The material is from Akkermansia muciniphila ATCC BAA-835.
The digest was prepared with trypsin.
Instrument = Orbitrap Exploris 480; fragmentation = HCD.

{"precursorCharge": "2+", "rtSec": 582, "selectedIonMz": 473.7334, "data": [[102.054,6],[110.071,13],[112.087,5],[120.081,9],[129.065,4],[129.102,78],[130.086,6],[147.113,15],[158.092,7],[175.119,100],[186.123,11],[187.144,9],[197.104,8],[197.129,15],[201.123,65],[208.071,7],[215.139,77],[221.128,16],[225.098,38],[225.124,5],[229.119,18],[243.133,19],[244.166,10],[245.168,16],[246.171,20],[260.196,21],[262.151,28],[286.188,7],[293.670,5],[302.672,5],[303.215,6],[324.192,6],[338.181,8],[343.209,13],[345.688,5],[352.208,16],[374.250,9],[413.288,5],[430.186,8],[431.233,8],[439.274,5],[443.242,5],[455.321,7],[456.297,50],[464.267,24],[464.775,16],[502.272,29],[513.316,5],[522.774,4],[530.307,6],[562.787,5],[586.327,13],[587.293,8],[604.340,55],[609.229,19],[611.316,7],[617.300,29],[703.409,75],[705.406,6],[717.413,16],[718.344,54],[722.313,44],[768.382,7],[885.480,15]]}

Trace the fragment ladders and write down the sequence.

The precursor sits at m/z 473.7334 with charge 2+, so the neutral mass is 945.452 Da.

y series, reading in from the C-terminus, initial value water plus a proton (19.018):
y1 175.119: +156.101 = R
y3 431.233: +256.114 = a gap consistent with Q + Q
y4 502.272: +71.039 = A
y5 617.300: +115.028 = D
y6 718.344: +101.044 = T
Intact peptide (MH+) less the final y ion: 228.12 = a gap that may be D + L/I, or E + V (this step gives no order)

That gives [228.12]TDA[256.114]R; these steps do not settle the rest.

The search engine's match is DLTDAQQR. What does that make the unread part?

228.12: DL, 228.111 by calculation
256.114: QQ, 256.117 by calculation
Peptide mass: 945.452 Da (calculated).

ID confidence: secure, 99%
Assigned peaks:
- immonium R-NH3, 112.087
- y1-NH3, 158.092
- y1, 175.119
- a2, 201.123
- b2, 229.119
- y3, 431.233
- y4, 502.272
- y5, 617.300
- y6, 718.344